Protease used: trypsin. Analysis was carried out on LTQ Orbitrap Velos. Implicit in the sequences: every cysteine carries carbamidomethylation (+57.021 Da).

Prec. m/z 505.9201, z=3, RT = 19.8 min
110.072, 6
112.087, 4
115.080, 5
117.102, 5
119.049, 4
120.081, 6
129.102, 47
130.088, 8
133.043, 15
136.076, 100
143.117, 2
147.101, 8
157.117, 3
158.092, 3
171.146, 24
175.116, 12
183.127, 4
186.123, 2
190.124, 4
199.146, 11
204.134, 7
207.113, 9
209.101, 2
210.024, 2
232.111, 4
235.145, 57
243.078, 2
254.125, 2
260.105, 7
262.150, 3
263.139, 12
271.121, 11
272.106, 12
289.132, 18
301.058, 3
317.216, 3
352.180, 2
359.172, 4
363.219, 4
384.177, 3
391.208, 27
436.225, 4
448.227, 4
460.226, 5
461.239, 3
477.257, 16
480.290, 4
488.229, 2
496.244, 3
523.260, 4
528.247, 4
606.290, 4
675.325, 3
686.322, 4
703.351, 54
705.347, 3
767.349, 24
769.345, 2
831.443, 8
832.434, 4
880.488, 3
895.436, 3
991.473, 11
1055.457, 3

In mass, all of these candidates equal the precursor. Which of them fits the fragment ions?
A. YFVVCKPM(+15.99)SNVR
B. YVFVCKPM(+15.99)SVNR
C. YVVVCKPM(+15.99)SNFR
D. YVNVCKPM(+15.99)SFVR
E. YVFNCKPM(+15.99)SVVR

Final answer: C, YVVVCKPM(+15.99)SNFR.

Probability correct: 0.99
Labelled peaks: immonium R-17 = 112.087 | immonium F = 120.081 | immonium C(cam) = 133.043 | immonium Y = 136.076 | y1-17 = 158.092 | y1 = 175.116 | a2 = 235.145 | b2 = 263.139 | y6-64^2 = 352.180 | internal VVC = 359.172 | y6^2 = 384.177 | y3 = 436.225 | y7^2 = 448.227 | y8-64^2 = 496.244 | y4 = 523.260 | y8^2 = 528.247 | y6-64 = 703.351 | y6 = 767.349 | y7-64 = 831.443 | y7 = 895.436 | y8-64 = 991.473 | y8 = 1055.457